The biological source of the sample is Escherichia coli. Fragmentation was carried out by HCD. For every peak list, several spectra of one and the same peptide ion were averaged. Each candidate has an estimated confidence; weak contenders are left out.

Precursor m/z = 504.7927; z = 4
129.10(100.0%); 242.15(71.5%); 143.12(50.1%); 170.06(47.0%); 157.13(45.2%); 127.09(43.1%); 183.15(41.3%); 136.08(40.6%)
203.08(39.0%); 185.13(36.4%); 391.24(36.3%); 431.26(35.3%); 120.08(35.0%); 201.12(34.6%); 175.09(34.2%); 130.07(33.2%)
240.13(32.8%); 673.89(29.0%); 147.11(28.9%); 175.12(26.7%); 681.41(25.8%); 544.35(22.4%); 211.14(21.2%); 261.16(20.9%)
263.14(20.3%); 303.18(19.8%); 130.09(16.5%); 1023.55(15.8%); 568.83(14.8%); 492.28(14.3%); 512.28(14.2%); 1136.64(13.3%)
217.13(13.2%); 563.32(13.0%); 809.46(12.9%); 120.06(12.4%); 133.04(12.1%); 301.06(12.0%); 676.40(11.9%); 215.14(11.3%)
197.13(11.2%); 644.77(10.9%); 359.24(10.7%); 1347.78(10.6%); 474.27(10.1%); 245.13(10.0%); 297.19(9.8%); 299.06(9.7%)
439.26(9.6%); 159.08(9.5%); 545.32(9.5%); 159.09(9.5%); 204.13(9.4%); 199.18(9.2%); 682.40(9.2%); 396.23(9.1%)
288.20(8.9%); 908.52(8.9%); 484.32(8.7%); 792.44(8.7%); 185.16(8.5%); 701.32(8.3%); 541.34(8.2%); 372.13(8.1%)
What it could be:
1. IAVEEKPILDVQHLGIGGK: 99%
PTMs: none
Monoisotopic mass: 2015.1415 Da
Share of listed intensity explained: 34%
Bonds covered: 12 of 18
Fragment matches: y1-H2O 129.10; a2 157.13; b2 185.13; y5 431.26; y13^2 673.89; y1 147.11; y7 681.41; y6 544.35; y3 261.16; y1-NH3 130.09; y10 1023.55; y11^2 568.83; y10^2 512.28; y11 1136.64; y8 809.46; internal PILD 439.26; y2 204.13; y7 isotope 682.40; y9 908.52; y8-NH3 792.44